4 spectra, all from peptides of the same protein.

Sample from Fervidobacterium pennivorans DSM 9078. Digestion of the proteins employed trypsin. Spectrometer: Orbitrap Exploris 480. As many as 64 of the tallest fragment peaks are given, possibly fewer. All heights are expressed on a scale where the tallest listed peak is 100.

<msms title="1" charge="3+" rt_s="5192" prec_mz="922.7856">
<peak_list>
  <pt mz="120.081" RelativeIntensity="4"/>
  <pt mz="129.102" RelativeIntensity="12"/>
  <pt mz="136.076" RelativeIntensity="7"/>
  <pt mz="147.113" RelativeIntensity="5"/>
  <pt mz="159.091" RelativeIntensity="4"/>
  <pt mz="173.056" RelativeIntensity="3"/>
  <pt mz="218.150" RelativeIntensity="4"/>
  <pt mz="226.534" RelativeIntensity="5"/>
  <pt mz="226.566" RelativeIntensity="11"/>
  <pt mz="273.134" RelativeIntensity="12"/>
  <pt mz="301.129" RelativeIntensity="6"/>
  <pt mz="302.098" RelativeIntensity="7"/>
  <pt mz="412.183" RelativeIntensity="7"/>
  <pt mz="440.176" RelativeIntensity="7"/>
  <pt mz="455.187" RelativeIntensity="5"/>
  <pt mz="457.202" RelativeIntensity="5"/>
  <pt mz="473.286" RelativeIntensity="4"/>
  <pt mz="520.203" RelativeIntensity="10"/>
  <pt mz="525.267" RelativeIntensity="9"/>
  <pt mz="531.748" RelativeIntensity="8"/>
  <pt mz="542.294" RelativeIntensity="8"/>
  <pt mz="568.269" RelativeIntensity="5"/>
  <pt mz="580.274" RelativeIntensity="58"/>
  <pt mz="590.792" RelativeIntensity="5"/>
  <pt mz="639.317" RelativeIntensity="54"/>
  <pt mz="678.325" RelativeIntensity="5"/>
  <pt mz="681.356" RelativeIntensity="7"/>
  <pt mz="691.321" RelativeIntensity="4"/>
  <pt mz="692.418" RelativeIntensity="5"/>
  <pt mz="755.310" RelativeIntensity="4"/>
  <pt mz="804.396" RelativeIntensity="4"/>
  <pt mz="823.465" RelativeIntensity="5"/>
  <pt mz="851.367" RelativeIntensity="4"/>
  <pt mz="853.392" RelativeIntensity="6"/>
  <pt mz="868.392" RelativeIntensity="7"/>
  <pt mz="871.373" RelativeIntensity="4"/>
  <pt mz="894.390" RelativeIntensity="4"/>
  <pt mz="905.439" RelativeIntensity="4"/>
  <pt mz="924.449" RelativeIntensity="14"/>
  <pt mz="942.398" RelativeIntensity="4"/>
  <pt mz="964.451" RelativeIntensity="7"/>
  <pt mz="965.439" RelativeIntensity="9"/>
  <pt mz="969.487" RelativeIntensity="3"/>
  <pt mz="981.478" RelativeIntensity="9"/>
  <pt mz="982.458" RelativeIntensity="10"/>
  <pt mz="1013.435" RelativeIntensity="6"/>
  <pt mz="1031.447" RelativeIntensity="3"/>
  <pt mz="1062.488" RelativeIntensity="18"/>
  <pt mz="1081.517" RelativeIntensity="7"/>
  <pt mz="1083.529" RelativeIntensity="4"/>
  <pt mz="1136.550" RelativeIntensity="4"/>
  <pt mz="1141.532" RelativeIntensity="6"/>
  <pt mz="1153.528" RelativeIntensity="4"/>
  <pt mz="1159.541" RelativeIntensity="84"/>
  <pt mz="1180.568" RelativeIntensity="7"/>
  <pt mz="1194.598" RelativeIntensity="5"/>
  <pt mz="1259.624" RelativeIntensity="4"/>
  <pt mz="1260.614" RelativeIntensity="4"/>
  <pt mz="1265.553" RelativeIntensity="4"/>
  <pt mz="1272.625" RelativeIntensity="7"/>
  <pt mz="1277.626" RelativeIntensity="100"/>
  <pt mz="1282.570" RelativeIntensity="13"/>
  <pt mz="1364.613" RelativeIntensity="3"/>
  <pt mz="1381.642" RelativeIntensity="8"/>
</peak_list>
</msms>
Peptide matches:
  NWPNNELIGDEVIIPPATDC[Carbamidomethyl]QTAAK [99%]
Matched peaks: y11 = 1159.541, y11++ = 580.274, y10 = 1062.488, b11 = 1282.570, y1-H2O = 129.102, a2 = 273.134, b8 = 981.478, y9 = 965.439, y10++ = 531.748, b12 = 1381.642, b8-NH3 = 964.451, b7 = 868.392, PNNELI internal = 681.356, GDE internal = 302.098, y12 = 1272.625, y11-H2O = 1141.532, b2 = 301.129, PNNEL internal = 568.269, y1 = 147.113, y6 = 678.325, PNNE internal = 455.187, y8 = 894.390, imm W = 159.091, b7-NH3 = 851.367, b11-NH3 = 1265.553, b10 = 1153.528, y2 = 218.150, b6 = 755.310, b12-NH3 = 1364.613, GD internal = 173.056

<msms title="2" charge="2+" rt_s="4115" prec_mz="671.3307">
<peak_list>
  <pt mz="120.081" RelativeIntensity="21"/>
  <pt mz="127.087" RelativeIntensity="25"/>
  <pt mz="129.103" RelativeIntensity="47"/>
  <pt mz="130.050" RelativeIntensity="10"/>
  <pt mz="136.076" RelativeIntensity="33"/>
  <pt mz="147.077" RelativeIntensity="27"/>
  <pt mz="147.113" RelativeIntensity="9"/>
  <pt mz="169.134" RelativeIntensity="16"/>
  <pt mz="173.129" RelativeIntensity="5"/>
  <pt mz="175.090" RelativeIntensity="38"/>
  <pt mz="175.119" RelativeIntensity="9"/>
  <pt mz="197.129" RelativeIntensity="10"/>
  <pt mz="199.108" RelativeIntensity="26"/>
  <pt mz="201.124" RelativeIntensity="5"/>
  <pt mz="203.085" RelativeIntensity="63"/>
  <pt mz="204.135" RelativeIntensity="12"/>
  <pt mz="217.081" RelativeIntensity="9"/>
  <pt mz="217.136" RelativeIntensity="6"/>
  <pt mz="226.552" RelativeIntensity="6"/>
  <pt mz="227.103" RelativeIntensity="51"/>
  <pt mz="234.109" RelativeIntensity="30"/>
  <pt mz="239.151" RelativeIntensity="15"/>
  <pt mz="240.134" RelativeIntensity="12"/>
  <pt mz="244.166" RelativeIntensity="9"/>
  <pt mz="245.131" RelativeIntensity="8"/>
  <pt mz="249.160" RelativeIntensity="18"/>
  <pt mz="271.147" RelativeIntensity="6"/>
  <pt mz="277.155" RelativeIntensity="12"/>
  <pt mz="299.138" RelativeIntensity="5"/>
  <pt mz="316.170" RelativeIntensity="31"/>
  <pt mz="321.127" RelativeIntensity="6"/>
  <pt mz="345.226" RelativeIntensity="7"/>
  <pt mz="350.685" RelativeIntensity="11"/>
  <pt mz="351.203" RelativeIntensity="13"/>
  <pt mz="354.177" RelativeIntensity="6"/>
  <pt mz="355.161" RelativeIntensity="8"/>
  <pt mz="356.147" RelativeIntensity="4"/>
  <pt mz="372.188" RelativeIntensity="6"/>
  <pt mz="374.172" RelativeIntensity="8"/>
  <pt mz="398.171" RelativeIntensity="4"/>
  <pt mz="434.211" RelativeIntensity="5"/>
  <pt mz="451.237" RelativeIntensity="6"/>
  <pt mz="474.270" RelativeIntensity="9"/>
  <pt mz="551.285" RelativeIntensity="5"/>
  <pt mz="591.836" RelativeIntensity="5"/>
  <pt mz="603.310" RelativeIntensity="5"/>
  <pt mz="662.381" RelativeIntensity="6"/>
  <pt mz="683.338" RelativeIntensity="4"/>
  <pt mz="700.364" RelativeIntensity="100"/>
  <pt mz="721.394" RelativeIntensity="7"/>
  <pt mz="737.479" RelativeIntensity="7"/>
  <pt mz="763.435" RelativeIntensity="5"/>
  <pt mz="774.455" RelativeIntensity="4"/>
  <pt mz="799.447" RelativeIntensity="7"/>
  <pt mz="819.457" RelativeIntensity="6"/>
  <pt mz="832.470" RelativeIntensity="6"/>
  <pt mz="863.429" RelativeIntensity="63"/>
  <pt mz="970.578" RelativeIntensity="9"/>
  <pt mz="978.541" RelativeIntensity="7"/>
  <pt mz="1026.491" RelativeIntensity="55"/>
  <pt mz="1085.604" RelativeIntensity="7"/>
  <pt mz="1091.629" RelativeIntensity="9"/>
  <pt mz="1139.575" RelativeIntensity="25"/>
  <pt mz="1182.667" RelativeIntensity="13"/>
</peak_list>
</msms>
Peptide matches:
  AMLYYPQ[Deamidated]ELGR [98%]
Matched peaks: y6 = 700.364, b2 = 203.085, y7 = 863.429, y8 = 1026.491, PQ[Deamidated] internal = 227.103, a2 = 175.090, imm Y = 136.076, b3 = 316.170, PQ[Deamidated]-CO internal = 199.108, y9 = 1139.575, LY-CO internal = 249.160, LY internal = 277.155, y6++ = 350.685, y1 = 175.119, y4 = 474.270, ML internal = 245.131, y3 = 345.226, ML-CO internal = 217.136, y5 = 603.310, PQ[Deamidated]E internal = 356.147, y6-NH3 = 683.338

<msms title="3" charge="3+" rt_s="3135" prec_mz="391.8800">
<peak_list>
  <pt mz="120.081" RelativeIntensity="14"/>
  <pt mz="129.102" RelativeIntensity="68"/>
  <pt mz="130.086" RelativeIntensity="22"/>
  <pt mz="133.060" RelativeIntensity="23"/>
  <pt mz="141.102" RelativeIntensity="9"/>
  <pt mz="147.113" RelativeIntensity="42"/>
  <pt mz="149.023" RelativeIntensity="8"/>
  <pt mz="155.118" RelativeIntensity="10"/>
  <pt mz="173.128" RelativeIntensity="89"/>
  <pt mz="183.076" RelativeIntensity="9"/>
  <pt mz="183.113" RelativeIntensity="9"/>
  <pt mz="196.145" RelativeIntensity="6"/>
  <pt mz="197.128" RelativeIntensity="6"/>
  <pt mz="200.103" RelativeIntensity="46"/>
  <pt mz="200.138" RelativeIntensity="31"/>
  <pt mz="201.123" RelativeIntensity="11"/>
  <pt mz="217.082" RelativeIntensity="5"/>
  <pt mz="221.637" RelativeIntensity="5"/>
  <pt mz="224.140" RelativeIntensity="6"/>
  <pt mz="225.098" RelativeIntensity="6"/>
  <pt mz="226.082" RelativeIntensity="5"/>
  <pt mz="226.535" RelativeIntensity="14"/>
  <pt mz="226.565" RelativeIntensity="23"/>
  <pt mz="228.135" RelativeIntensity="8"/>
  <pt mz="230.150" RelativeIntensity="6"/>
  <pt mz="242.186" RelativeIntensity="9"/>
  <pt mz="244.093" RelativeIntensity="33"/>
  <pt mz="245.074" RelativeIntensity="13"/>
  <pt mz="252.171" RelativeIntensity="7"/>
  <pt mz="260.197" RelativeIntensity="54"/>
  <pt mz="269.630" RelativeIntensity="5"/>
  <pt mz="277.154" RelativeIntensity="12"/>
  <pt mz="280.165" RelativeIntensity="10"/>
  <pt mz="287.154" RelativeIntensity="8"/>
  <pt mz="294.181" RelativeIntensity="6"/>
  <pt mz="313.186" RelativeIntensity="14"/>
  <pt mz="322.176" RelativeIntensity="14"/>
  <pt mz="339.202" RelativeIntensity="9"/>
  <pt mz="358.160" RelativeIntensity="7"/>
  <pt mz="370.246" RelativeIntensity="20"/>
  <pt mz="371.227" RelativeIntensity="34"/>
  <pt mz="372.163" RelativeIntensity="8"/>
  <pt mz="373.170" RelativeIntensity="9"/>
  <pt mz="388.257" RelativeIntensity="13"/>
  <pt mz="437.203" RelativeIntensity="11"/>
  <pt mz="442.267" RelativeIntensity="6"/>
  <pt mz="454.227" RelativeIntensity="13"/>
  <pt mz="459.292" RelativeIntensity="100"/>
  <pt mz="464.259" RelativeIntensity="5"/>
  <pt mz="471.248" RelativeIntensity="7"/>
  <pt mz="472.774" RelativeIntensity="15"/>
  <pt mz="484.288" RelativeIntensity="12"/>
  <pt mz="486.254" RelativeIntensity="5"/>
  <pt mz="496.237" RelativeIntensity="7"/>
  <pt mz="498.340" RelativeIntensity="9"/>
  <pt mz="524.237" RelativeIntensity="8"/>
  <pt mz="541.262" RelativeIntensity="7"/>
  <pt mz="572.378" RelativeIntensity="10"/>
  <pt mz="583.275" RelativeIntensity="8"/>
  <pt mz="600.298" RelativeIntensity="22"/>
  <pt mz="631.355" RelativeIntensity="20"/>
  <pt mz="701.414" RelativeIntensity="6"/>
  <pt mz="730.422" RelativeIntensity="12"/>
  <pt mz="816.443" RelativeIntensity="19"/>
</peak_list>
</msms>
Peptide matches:
  SIDQVFSHIK [99%]
Matched peaks: a2 = 173.128, y1-H2O = 129.102, y2 = 260.197, y1 = 147.113, y1-NH3 = 130.086, y5 = 631.355, imm F = 120.081, y4 = 484.288, y6 = 730.422, b2 = 201.123, b2-H2O = 183.113, y2-H2O = 242.186, FSH internal = 372.163

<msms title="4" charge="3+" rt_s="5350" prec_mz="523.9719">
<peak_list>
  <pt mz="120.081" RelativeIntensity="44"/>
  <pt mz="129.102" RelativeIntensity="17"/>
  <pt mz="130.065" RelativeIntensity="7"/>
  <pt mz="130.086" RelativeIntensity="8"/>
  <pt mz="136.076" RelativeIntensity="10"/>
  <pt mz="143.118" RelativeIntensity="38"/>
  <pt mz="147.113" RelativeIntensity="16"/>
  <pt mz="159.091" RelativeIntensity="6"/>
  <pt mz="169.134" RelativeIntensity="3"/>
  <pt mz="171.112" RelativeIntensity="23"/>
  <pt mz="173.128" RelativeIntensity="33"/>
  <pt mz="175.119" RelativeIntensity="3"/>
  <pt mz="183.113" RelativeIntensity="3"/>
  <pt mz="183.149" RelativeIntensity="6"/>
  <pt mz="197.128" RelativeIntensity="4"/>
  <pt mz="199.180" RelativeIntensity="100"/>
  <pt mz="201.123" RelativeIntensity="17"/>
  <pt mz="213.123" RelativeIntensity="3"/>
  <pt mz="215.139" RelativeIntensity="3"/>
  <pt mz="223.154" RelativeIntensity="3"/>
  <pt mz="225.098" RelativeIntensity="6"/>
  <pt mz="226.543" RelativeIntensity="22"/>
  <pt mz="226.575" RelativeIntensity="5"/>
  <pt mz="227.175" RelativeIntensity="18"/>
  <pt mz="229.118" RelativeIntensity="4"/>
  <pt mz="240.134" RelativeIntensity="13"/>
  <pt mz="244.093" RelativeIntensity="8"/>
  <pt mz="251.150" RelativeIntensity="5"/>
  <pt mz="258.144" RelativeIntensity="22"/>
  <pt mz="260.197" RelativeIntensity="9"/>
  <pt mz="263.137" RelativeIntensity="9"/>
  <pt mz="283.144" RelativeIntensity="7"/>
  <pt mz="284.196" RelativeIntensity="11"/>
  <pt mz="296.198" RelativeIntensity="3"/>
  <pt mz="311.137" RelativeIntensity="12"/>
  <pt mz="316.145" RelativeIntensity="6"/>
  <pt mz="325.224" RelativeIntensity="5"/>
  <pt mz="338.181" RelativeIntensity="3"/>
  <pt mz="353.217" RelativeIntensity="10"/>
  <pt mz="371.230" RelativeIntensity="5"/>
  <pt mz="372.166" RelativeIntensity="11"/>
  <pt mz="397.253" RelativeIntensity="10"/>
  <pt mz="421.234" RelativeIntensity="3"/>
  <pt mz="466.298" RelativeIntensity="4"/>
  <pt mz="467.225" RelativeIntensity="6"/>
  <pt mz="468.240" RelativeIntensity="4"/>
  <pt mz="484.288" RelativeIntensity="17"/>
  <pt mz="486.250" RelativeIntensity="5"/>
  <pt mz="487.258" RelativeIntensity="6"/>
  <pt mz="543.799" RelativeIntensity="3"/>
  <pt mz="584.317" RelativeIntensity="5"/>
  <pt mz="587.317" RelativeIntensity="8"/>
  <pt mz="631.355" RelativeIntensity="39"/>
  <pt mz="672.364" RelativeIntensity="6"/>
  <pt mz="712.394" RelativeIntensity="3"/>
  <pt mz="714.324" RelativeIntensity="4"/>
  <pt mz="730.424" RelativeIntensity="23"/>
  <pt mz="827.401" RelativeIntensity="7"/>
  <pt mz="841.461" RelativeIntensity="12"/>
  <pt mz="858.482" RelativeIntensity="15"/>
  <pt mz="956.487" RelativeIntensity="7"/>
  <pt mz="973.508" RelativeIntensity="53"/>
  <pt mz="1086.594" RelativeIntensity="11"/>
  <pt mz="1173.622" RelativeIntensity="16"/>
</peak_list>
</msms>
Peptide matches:
  LIGLSIDQVFSHIK [99%]
Matched peaks: a2 = 199.180, y8 = 973.508, imm F = 120.081, y5 = 631.355, IG-CO internal = 143.118, LS-CO internal = 173.128, IG internal = 171.112, y6 = 730.424, GLS internal = 258.144, b2 = 227.175, y1-H2O = 129.102, LS internal = 201.123, y4 = 484.288, y1 = 147.113, y10 = 1173.622, y7 = 858.482, GLS-H2O internal = 240.134, y7-NH3 = 841.461, FSH internal = 372.166, b3 = 284.196, y9 = 1086.594, y3 = 397.253, y2 = 260.197, y10++ = 587.317, y1-NH3 = 130.086, DQ internal = 244.093, y8-NH3 = 956.487, y12++ = 672.364, y8++ = 487.258, SH internal = 225.098, IGLS internal = 371.230, HI internal = 251.150, ID internal = 229.118, b5-H2O = 466.298, HI-CO internal = 223.154, SHI internal = 338.181, b13++ = 712.394, LS-H2O internal = 183.113, y9++ = 543.799, y7-NH3++ = 421.234

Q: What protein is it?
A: Peroxiredoxin (Ferpe_1805, H9UEB5).

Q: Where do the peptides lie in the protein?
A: LIGLSIDQVFSHIK (67-80), SIDQVFSHIK (71-80), AMLYYPQELGR (135-145), NWPNNELIGDEVIIPPATDCQTAAK (170-194).

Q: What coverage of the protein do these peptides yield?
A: The peptides include 50 of the 212 residues of the protein (24%).